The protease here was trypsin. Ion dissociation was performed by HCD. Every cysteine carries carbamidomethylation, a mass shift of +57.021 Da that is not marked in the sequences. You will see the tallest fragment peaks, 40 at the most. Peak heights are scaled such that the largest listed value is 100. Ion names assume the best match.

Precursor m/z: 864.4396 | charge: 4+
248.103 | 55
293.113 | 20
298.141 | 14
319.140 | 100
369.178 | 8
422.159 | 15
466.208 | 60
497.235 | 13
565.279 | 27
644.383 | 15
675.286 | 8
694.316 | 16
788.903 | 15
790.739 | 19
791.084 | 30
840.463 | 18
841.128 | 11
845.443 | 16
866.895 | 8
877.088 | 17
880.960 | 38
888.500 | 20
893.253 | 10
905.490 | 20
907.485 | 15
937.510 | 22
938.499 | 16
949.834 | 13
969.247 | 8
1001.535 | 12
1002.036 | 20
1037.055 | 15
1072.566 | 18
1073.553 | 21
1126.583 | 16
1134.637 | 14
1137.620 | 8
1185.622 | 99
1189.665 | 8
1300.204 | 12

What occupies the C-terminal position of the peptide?
K, that is, lysine.

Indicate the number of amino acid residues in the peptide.
Its length is 31 residues.

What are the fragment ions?
644.383 y6, 888.500 y8 +ML, 788.903 y14^2+, 845.443 y15^2+ +L, 880.960 y16^2+ +A, 937.510 y17^2+ +L, 1001.535 y18^2+ +Q, 1037.055 y19^2+ +A, 1072.566 y20^2+ +A, 1185.622 y22^2+ +PE, 790.739 y22^3+, 248.103 b2 +[Carbamyl]-GF, 319.140 b3 +A, 466.208 b4 +F, 565.279 b5 +V, 694.316 b6 +E, 293.113 int EY, 298.141 int PEA, 369.178 int PEAA, 422.159 int EYE, 497.235 int PEAAQ, 1002.036 y18^2+ 13C

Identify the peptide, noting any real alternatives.
[Carbamyl]-GFAFVEYEVPEAAQLALEQMNSVMLGGRNIK
Confidence in the match: very strong

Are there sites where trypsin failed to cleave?
The count is 1, after R28.